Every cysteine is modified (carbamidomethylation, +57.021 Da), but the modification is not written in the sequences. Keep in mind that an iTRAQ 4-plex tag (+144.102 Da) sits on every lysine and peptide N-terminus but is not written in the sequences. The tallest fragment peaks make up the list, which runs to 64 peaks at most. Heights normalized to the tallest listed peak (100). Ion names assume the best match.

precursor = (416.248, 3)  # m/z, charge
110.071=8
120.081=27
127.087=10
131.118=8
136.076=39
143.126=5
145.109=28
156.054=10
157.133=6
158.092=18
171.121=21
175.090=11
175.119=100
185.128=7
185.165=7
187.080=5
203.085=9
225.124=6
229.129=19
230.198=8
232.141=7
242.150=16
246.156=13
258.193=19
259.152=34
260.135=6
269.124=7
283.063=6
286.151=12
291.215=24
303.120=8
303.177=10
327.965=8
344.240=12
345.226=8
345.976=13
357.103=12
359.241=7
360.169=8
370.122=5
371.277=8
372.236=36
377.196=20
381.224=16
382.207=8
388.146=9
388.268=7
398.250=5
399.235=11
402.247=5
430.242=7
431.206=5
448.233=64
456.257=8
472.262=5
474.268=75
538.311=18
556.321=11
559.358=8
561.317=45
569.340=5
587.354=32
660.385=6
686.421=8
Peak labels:
175.119,y(1) +R
246.156,y(2) +A
377.196,y(3) +M
448.233,y(4) +A
561.317,y(5) +I
660.385,y(6) +V
258.193,b(1) +L
359.241,b(2) +T
474.268,b(3) +N(deam)
587.354,b(4) +L
686.421,b(5) +V
158.092,y(1)-NH3
229.129,y(2)-NH3
360.169,y(3)-NH3
431.206,y(4)-NH3
456.257,b(3)-H2O
569.340,b(4)-H2O
230.198,a(1)
559.358,a(4)
157.133,internal-IA-CO
175.090,internal-AM-CO
185.128,internal-IA
203.085,internal-AM
145.109,intact tag
Putative peptide: LTN(deam)LVIAMAR - very strong, 99%
Mods: deamidation on N3
Molecular formula: C52[13C]3H99N14[15N]O15S
Calculated mass: 1245.7237 Da
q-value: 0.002
Organism: Mus musculus

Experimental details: Sample organism: Mus musculus. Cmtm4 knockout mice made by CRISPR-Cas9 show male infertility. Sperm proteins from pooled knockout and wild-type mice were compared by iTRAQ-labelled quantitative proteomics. Experimental condition: material: sperm; itraq mix: Cmtm4 knockout and wild type. Digestion of the proteins employed trypsin. These spectra were measured on Q Exactive.